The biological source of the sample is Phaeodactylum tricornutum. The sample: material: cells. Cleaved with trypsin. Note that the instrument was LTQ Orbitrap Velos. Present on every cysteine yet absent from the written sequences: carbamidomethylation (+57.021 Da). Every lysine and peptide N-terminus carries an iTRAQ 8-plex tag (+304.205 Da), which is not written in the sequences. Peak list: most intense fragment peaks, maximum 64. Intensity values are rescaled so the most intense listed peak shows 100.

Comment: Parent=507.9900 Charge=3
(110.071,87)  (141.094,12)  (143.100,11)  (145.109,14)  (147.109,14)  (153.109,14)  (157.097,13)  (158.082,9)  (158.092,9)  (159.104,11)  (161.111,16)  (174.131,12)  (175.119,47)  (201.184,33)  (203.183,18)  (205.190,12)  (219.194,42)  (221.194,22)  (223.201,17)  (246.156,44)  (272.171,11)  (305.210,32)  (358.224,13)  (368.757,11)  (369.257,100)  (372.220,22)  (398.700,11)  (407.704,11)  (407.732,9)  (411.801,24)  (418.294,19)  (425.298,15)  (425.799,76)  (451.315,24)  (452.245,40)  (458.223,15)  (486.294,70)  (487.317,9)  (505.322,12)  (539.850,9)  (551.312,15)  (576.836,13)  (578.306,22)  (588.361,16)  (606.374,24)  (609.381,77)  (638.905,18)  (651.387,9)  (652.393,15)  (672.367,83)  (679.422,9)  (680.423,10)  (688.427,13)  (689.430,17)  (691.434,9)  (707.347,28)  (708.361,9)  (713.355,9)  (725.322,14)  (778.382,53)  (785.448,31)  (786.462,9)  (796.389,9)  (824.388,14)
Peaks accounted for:
175.119,y1+
246.156,y2+
672.367,y6+
785.448,y7+
369.257,b1++
425.799,b2++
638.905,b6++
158.092,y1-NH3+
305.210,tag ion
Putative peptide: KLPISEAR (very likely)
Elemental formula: C54[13C]14H120N18[15N]2O18; Calculated monoisotopic mass: 1520.9500 Da; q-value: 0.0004; Source protein: ATP-dependent protease ATPase subunit HslU (PHATR_41790, B5Y4Z9); Measured neutral mass: 1520.948 Da; Order taken from the database: P3-E6